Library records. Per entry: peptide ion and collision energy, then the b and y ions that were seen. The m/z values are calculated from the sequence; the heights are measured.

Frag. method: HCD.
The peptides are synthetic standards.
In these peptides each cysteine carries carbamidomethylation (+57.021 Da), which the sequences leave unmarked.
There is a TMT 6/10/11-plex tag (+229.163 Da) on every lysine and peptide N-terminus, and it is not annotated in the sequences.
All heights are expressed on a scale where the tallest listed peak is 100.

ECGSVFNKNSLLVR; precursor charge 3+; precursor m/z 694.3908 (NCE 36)
    175.1190/100 <y1>
    274.1874/8 <y2>
    359.2128/24 <b1>
    387.2714/6 <y3>
    500.3555/3 <y4>
    519.2435/8 <b2>
    529.8478/7 <y7++>
    576.2649/7 <b3>
    586.8693/9 <y8++>
    587.3875/11 <y5>
    660.4035/14 <y9++>
    663.2969/21 <b4>
    690.8709/21 <b8++>
    701.4304/6 <y6>
    709.9377/10 <y10++>
    747.8924/19 <b9++>
    762.3654/33 <b5>
    781.9644/18 <y12++>
    791.4084/48 <b10++>
    847.9504/57 <b11++>
    861.9797/40 <y13++>
    904.4925/53 <b12++>
    909.4338/13 <b6>
    954.0267/53 <b13++>
    1023.4767/6 <b7>
    1172.7313/6 <y8>
    1319.7997/6 <y9>

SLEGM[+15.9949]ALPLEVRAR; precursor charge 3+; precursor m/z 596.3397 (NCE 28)
    175.1190/31 <y1>
    246.1561/7 <y2>
    251.1664/61 <y4++>
    315.6877/4 <y5++>
    317.2022/10 <b1>
    420.7561/100 <y7++>
    430.2863/8 <b2>
    477.2982/13 <y8++>
    501.3256/10 <y4>
    512.8167/12 <y9++>
    559.3289/21 <b3>
    586.3344/7 <y10++>
    614.8452/14 <y11++>
    616.3503/38 <b4>
    630.3682/10 <y5>
    743.4523/9 <y6>
    763.3857/20 <b5>
    771.4316/13 <b12++>
    806.9501/5 <b13++>
    834.4229/48 <b6>
    840.5050/71 <y7>
    947.5070/18 <b7>

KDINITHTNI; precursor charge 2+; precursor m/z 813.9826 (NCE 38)
    246.1448/4 <y2>
    347.1925/6 <y3>
    484.2514/30 <y4>
    521.8367/60 <b5++>
    572.3605/100 <b6++>
    585.2991/6 <y5>
    587.4281/19 <b1>
    640.8900/75 <b7++>
    691.4138/28 <b8++>
    702.4550/57 <b2>
    748.4353/28 <b9++>
    815.5391/12 <b3>
    925.5101/6 <y8>
    929.5820/78 <b4>
    1042.6661/47 <b5>
    1143.7137/50 <b6>

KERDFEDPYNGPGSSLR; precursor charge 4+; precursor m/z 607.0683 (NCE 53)
    175.1190/100 <y1>
    288.2030/16 <y2>
    291.5288/6 <b3+++>
    294.2177/8 <b1++>
    308.6743/6 <y6++>
    329.8711/45 <b4+++>
    358.7390/21 <b2++>
    375.2350/15 <y3>
    378.8939/4 <b5+++>
    421.9081/12 <b6+++>
    436.7896/12 <b3++>
    460.2504/28 <b7+++>
    462.2671/19 <y4>
    494.3030/26 <b4++>
    519.2885/81 <y5>
    567.8372/7 <b5++>
    587.4281/7 <b1>
    616.3413/25 <y6>
    632.3585/17 <b6++>
    673.3628/26 <y7>
    689.8720/26 <b7++>
    716.4707/5 <b2>
    787.4057/12 <y8>
    1047.5217/3 <y10>

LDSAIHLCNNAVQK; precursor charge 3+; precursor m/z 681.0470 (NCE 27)
    343.2543/3 <b1>
    376.2757/30 <y1>
    433.7503/100 <b6++>
    451.7665/1 <y6++>
    458.2812/9 <b2>
    490.2923/38 <b7++>
    504.3343/70 <y2>
    531.7818/4 <y7++>
    545.3132/2 <b3>
    570.3077/37 <b8++>
    588.3239/10 <y8++>
    603.4027/45 <y3>
    616.3503/13 <b4>
    627.3291/28 <b9++>
    656.8533/24 <y9++>
    674.4398/29 <y4>
    684.3506/58 <b10++>
    713.3953/2 <y10++>
    719.8691/81 <b11++>
    729.4344/50 <b5>
    769.4034/30 <b12++>
    788.4828/15 <y5>
    792.4299/4 <y12++>
    833.4326/9 <b13++>
    849.9434/1 <y13++>
    866.4933/15 <b6>
    902.5257/15 <y6>
    979.5774/4 <b7>
    1062.5564/22 <y7>
    1175.6404/6 <y8>

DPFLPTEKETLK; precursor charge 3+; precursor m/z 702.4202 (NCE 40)
    345.1971/100 <b1>
    376.2757/22 <y1>
    442.2499/9 <b2>
    489.3598/9 <y2>
    538.8576/10 <y5++>
    589.3184/34 <b3>
    590.4075/14 <y3>
    603.3789/4 <y6++>
    653.9028/3 <y7++>
    693.9053/4 <b8++>
    719.4501/12 <y4>
    758.4266/6 <b9++>
    758.9712/9 <y9++>
    799.4551/1 <b5>
    808.9504/3 <b10++>
    832.5054/3 <y10++>
    865.4925/1 <b11++>
    881.0317/21 <y11++>
    900.5028/2 <b6>
    1076.7080/3 <y5>
    1205.7506/3 <y6>
    1306.7982/2 <y7>
    1386.8033/2 <b8>
    1403.8510/16 <y8>
    1516.9351/2 <y9>

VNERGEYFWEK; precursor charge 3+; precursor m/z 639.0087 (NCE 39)
    329.2386/29 <b1>
    346.2025/4 <y3++>
    364.7163/24 <b4++>
    376.2757/95 <y1>
    393.2270/2 <b5++>
    443.2816/19 <b2>
    457.7483/42 <b6++>
    505.3183/100 <y2>
    539.2800/23 <b7++>
    572.3242/23 <b3>
    612.8141/18 <b8++>
    672.3509/18 <y8++>
    691.3976/77 <y3>
    705.8538/12 <b9++>
    728.4252/2 <b4>
    736.8722/4 <y9++>
    770.3751/20 <b10++>
    793.8937/17 <y10++>
    838.4661/34 <y4>
    914.4893/9 <b6>
    1001.5294/15 <y5>
    1077.5526/6 <b7>
    1187.5934/10 <y7>
    1224.6211/8 <b8>

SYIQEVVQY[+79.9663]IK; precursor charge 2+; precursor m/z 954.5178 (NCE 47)
    317.2022/100 <b1>
    376.2757/49 <y1>
    480.2656/90 <b2>
    489.3598/18 <y2>
    593.3496/47 <b3>
    721.4082/46 <b4>
    732.3895/5 <y3>
    850.4508/53 <b5>
    949.5192/16 <b6>
    959.5165/3 <y5>
    1048.5876/5 <b7>
    1176.6462/3 <b8>

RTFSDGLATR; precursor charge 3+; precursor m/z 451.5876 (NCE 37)
    175.1190/83 <y1>
    193.6393/8 <b1++>
    244.1631/6 <b2++>
    276.1666/12 <y2>
    317.6974/2 <b3++>
    347.2037/52 <y3>
    361.2133/5 <b4++>
    386.2713/9 <b1>
    418.7268/82 <b5++>
    447.2375/61 <b6++>
    460.2878/15 <y4>
    487.3190/5 <b2>
    503.7796/44 <b7++>
    517.3093/100 <y5>
    539.2982/25 <b8++>
    589.8220/6 <b9++>
    632.3362/31 <y6>
    719.3682/27 <y7>
    721.4194/2 <b4>
    836.4464/8 <b5>
    866.4366/10 <y8>
    893.4678/20 <b6>
    967.4843/9 <y9>
    1006.5519/8 <b7>
    1077.5890/2 <b8>